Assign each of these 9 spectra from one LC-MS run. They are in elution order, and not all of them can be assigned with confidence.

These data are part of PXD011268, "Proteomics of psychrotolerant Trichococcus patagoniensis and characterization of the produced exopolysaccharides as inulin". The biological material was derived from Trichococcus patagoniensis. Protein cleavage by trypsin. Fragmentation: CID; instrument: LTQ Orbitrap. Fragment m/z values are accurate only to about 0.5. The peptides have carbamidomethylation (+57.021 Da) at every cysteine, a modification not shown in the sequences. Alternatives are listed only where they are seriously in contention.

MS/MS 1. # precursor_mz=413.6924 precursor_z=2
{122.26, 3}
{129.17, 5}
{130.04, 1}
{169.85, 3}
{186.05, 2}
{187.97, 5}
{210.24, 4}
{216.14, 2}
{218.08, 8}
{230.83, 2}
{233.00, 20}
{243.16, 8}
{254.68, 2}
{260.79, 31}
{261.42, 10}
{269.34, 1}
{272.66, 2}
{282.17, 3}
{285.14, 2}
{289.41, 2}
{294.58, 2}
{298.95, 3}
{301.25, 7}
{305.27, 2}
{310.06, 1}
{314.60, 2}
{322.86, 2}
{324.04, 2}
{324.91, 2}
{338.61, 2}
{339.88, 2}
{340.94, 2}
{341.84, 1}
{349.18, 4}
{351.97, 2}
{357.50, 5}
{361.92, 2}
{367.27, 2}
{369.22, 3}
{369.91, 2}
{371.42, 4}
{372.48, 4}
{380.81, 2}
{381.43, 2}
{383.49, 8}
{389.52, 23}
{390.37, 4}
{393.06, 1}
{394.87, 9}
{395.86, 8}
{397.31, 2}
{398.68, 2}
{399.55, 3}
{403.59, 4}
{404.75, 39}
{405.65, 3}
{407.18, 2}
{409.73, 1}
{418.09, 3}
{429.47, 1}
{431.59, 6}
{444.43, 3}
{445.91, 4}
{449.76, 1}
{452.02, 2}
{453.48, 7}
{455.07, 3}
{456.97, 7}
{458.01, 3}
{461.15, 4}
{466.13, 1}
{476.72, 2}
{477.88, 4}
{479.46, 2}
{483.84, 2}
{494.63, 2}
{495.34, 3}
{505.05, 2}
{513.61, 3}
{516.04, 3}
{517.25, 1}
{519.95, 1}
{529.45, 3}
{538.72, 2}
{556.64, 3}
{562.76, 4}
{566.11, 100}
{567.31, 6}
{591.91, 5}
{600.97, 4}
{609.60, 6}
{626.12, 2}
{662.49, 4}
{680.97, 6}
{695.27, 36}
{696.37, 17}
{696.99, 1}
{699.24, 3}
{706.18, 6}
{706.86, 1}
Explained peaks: y5 at 566.11, p-H2O 2+ at 404.75, y6 at 695.27, b2 at 260.79, a2 at 233.00, y6 M+1 at 696.37, b2-H2O at 243.16, y2 at 218.08
Call: MENAYAK
Estimated probability: 0.45

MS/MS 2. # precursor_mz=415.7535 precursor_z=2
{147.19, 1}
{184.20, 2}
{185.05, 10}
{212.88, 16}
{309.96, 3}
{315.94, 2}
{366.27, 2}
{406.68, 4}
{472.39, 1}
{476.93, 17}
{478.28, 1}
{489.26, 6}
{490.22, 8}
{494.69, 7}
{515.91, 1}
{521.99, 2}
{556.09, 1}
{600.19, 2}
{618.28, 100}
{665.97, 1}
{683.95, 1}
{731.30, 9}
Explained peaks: y5 at 618.28, b2 at 212.88, a2 at 185.05, y6 at 731.30, y4 at 489.26, p-H2O 2+ at 406.68, y5 2+ at 309.96
Call: VIEQTIK
Estimated probability: 0.75

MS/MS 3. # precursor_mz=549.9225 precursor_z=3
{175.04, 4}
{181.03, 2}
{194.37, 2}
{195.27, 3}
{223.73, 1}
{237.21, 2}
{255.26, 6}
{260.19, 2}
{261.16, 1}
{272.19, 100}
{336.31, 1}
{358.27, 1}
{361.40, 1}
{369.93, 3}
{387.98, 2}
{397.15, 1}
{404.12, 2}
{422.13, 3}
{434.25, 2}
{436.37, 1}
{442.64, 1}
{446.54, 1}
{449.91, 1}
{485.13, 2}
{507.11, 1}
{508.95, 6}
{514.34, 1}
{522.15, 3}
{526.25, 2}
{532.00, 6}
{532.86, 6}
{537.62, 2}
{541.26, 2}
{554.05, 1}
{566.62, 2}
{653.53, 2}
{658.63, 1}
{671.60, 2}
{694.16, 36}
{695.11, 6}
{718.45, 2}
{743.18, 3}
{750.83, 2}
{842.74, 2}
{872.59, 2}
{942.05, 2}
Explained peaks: none made
Call: not identified

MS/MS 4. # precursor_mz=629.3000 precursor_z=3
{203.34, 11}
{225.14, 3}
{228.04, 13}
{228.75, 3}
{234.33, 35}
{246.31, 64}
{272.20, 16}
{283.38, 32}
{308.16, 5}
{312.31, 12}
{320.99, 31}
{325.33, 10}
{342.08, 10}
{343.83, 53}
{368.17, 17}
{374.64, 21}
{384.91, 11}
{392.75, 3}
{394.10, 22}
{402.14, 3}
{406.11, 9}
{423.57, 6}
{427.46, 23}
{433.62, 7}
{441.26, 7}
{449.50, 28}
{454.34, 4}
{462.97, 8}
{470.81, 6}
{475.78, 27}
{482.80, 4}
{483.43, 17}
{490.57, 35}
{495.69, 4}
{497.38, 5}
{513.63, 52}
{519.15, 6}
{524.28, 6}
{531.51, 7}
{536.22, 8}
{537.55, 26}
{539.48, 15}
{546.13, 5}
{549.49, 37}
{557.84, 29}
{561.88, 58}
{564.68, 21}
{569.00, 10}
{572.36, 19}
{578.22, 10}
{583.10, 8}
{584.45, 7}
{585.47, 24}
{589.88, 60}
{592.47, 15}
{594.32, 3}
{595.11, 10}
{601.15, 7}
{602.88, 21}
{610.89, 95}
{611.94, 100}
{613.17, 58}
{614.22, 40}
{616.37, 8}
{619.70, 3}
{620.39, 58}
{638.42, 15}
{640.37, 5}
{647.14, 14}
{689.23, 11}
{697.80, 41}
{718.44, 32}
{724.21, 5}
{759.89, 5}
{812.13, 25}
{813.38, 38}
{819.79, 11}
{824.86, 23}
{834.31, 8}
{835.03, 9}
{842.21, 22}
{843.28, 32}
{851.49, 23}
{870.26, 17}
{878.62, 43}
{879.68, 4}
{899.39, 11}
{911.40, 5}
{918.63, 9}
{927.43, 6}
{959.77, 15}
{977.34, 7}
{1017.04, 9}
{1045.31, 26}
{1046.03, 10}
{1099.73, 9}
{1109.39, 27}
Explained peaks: none made
Call: no confident match

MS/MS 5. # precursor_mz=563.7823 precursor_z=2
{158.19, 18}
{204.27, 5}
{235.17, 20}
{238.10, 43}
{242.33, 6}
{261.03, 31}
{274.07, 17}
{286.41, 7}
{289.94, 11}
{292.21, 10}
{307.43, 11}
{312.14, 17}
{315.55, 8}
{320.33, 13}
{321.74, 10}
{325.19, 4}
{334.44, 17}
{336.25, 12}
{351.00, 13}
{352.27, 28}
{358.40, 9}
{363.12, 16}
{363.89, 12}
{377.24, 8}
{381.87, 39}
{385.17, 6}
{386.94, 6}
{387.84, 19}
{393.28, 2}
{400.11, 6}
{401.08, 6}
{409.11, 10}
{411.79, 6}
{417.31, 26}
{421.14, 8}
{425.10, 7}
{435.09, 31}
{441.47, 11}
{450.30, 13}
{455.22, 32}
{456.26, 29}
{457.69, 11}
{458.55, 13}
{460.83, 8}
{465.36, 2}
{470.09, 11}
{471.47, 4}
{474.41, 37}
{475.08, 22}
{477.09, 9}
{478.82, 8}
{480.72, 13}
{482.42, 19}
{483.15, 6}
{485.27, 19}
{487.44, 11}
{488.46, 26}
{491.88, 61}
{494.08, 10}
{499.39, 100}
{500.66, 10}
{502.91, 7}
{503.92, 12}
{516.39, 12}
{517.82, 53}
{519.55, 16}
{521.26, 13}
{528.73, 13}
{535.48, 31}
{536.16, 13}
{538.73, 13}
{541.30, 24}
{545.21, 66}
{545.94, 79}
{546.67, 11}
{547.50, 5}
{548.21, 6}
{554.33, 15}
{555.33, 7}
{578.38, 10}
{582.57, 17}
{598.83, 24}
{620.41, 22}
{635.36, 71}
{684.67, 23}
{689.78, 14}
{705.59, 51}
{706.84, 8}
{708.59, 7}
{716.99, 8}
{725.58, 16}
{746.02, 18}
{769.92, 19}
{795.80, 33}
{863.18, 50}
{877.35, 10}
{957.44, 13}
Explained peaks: none made
Call: no confident match

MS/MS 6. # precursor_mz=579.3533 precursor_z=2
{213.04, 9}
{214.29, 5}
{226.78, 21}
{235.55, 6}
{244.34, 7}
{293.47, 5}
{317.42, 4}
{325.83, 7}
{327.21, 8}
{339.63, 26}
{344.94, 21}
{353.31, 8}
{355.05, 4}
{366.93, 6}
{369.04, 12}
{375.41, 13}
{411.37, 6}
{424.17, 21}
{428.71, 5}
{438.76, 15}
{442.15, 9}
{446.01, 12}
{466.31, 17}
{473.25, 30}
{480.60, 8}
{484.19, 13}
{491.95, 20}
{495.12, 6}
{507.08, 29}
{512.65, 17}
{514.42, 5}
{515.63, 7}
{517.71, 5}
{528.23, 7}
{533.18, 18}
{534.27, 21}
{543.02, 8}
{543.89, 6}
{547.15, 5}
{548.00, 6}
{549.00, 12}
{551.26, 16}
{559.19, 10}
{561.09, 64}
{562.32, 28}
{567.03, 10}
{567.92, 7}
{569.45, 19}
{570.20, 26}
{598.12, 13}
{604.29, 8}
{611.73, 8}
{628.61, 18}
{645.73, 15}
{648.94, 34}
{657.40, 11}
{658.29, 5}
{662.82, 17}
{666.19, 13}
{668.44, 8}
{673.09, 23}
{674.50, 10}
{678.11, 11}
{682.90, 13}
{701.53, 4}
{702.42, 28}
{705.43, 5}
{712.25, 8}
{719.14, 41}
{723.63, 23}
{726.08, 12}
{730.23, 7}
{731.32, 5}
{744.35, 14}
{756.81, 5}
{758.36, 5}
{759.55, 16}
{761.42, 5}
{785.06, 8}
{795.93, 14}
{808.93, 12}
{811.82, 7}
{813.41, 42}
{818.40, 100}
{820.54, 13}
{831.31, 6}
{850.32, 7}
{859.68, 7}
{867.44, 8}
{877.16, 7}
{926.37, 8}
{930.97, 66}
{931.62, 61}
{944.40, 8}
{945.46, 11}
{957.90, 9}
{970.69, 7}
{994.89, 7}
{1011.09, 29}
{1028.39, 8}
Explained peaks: y7 at 818.40, y8 at 931.62, b7 at 813.41, y6 at 719.14, p-H2O 2+ at 570.20, y3 at 344.94, b2 at 226.78, y4 at 491.95, y8 2+ at 466.31, b6 at 666.19
Call: IIIVNLM(+15.99)PTK
Estimated probability: 0.60

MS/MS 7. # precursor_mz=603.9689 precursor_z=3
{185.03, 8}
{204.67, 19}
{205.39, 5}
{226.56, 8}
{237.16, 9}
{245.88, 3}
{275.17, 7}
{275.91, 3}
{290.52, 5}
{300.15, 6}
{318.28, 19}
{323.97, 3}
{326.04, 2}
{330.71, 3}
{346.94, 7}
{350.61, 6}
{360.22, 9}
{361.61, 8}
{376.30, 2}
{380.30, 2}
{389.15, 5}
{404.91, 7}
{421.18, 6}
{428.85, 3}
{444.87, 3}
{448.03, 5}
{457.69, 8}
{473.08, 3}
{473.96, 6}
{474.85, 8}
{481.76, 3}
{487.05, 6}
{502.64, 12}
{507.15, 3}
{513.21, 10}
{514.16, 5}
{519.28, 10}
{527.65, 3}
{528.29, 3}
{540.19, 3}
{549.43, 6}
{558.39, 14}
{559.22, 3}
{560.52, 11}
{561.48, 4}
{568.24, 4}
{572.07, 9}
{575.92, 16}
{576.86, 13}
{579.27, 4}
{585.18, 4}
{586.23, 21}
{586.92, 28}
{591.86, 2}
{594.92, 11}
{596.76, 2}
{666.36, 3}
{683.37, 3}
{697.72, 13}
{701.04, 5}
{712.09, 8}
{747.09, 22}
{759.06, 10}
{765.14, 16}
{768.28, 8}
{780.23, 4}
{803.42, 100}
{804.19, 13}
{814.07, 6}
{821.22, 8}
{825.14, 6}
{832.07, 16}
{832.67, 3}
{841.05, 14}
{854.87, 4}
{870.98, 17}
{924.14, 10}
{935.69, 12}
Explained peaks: b15 2+ at 803.42, y6 at 586.92, b14 2+ at 747.09, y2 at 204.67, b5 at 575.92, b16 2+ at 832.07, y11 2+ at 560.52, y8 at 821.22
Call: HFAGYDLNAHPGLVLGE
Estimated probability: 0.60

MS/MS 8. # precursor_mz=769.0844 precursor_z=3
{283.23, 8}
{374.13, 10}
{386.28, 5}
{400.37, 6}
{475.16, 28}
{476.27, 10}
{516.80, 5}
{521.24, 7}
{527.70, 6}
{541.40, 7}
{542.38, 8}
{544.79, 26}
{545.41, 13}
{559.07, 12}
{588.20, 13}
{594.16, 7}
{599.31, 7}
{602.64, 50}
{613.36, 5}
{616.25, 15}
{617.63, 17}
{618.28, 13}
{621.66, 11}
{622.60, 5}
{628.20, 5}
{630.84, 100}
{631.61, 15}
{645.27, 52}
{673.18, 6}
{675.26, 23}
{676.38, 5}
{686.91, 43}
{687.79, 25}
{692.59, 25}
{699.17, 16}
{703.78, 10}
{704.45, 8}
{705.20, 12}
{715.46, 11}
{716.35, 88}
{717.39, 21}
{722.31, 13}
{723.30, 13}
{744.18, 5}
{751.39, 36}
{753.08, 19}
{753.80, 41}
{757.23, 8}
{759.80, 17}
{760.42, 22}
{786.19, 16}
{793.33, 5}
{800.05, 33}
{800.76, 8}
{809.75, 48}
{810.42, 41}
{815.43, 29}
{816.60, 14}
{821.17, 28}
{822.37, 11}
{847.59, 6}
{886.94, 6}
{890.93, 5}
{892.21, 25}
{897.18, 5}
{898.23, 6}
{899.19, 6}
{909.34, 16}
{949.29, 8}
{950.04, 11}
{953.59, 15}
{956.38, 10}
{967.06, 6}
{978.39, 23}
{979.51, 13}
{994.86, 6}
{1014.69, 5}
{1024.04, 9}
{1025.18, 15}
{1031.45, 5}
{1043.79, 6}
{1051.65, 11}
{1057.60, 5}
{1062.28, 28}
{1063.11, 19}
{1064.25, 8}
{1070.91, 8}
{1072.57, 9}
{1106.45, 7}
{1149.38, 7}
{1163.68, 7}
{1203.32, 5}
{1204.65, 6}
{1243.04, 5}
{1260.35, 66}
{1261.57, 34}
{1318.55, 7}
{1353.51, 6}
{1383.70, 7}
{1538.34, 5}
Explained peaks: b16 2+ at 809.75, y6 at 686.91, b15 2+ at 753.80, y7 at 800.05, y6 M+1 at 687.79, b9-NH3 or y17 2+ at 892.21, b13 2+ at 675.26, b12 2+ at 617.63, b9 at 909.34, y13 2+ at 699.17, b11-H2O 2+ at 559.07, b20 2+ at 1051.65, b14 2+ at 703.78, y9 at 956.38, b19 2+ at 994.86, y8 at 899.19
Call: KVGHTGTLDPEVDGVLPICIGK
Estimated probability: 0.55

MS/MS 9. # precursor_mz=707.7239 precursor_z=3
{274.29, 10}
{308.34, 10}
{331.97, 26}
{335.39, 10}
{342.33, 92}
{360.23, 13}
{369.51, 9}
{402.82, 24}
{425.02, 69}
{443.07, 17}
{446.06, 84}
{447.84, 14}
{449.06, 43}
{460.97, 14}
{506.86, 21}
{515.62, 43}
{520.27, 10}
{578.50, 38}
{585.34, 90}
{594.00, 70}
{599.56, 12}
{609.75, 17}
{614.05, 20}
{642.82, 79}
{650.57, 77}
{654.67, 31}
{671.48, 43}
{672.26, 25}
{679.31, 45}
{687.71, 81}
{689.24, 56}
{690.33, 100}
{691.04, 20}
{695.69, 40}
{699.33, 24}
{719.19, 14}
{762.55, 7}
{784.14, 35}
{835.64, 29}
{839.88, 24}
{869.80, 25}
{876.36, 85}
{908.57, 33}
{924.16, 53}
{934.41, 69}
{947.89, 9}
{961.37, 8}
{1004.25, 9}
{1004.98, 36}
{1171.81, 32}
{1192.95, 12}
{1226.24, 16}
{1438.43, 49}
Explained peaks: b3 at 342.33, y9 2+ at 585.34, y5 at 650.57, y15 3+ at 594.00, y17 2+ at 1004.98, y14 2+ at 839.88, y10 2+ at 614.05, b4 at 443.07, b6 2+ at 335.39, y16 2+ at 947.89
Call: ILDTLLLIGYVEKDEQMK
Estimated probability: 0.55